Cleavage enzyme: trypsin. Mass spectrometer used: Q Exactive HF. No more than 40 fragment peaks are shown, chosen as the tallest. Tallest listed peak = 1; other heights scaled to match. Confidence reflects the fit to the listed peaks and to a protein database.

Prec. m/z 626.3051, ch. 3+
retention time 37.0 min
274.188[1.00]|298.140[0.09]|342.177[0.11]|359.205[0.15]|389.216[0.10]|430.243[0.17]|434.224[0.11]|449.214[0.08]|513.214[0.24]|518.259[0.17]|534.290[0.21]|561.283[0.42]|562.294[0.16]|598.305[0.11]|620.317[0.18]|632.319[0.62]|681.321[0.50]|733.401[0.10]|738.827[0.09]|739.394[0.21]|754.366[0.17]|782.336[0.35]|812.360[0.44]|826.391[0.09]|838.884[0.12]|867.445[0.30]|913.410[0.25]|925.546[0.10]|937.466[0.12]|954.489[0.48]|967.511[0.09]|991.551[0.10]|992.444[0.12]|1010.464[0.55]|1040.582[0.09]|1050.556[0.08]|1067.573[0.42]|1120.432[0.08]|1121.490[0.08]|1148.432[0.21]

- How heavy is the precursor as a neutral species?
  (m/z − 1.00728) × 3 = 1875.893 Da.

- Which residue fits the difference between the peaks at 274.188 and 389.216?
  A difference of 115.028 is observed; it matches aspartate (D), residue mass 115.027.

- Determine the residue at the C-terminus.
  Arginine (R).

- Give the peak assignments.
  {"y2 +VR": 274.188, "y3 +D": 389.216, "y4 +E": 518.259, "y5 +Y": 681.321, "y6 +M": 812.360, "y7 +T": 913.410, "y8 +P": 1010.464, "b4": 513.214, "b7 +ILQ": 867.445, "b7²⁺": 434.224, "y8-H2O": 992.444, "y9-NH3": 1121.490, "b4-CH4SO": 449.214}

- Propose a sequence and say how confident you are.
  LM(+15.99)N(+0.98)HILQPTMYEDVR (confidence 95%)

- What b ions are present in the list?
  b4 and b7.

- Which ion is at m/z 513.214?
  m/z 513.214 is identified as b4, representing the first 4 residues (LMNH), charge 1+.

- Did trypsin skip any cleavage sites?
  None.

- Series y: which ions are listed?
  y2, y3, y4, y5, y6, y7 and y8.